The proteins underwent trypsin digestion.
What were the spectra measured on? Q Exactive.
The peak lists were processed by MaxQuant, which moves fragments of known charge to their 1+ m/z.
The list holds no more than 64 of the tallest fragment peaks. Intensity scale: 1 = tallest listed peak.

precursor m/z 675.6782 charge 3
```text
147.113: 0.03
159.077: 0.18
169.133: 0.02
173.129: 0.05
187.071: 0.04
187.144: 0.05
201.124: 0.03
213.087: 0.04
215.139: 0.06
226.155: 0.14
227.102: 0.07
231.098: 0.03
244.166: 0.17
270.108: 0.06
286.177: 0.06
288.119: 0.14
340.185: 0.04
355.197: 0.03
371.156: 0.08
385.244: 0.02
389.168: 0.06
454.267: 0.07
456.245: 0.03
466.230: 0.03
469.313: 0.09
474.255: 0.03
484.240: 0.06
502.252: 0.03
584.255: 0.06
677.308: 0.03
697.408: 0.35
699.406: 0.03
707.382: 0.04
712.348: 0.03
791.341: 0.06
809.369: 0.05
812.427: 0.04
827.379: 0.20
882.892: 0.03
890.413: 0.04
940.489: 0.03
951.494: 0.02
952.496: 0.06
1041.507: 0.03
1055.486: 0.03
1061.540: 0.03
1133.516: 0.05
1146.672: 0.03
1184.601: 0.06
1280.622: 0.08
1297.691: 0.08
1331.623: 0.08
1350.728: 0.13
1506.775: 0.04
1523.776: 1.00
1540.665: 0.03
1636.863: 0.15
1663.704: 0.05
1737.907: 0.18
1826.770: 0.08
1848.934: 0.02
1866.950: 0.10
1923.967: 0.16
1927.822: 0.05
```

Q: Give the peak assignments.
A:
y1	147.113
y2	244.166
y4	469.313
y6	697.408
y7	812.427
y10	1184.601
y11	1297.691
y13	1523.776
y14	1636.863
y15	1737.907
y16	1866.950
y17	1923.967
b2	159.077
b3	288.119
b4	389.168
b5	502.252
b15++	827.379
y2-H2O	226.155
y16-H2O	1848.934
b3-H2O	270.108
b4-H2O	371.156
b5-H2O	484.240
a5	474.255
int. GE	187.071
int. TL-CO	187.144
int. DP	213.087
int. TL	215.139
int. PE	227.102
int. ET	231.098
int. LPE	340.185
int. PEIED	584.255
int. PEIEDK	712.348

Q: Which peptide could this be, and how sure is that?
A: TGETLPEIEDKDPMPKPK (0.99)

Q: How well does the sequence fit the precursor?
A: A theoretical m/z of 675.6785 puts the error at -0.4 ppm.

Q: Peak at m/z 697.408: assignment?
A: m/z 697.408, ion y6, the last 6 residues (PMPKPK), charge 1+.